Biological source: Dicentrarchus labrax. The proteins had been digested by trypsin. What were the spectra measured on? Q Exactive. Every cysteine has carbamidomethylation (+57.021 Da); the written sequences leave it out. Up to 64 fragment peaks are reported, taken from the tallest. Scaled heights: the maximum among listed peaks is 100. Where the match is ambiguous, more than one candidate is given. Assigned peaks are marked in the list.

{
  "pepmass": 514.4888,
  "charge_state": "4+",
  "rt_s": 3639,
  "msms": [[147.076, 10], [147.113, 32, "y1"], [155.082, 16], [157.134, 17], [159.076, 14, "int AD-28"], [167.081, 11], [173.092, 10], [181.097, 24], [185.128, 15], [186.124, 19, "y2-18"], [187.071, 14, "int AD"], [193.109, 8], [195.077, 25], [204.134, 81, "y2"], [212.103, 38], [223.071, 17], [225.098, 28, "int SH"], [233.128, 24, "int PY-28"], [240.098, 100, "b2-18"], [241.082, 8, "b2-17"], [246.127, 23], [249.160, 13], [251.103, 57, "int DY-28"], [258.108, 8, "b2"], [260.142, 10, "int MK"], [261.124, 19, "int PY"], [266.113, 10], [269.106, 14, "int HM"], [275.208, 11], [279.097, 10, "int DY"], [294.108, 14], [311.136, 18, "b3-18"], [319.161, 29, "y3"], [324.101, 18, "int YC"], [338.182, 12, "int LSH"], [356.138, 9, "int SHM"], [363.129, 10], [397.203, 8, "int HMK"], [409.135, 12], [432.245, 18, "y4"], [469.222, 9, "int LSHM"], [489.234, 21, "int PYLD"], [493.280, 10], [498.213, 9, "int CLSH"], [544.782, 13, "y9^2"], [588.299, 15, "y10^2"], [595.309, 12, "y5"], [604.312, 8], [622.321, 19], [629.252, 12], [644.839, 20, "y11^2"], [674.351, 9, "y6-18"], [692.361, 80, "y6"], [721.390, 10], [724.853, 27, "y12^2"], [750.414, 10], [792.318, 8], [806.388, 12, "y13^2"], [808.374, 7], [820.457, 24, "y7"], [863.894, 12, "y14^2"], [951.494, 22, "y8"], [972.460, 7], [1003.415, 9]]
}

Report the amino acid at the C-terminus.
Lysine, written K.

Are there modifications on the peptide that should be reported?
None.

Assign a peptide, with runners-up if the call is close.
EQADYCLSHMKPYLDGK
ID confidence: 99%

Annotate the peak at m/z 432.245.
m/z: 432.245 | Ion: y4 | Description: the last 4 residues (LDGK), charge 1+

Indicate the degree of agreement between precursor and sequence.
m/z (calc) = 514.4882; error = +1.1 ppm.

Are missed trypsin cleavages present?
Zero.

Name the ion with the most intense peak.
It is b2-18 at m/z 240.098: the first 2 residues (EQ), charge 1+ after loss of water.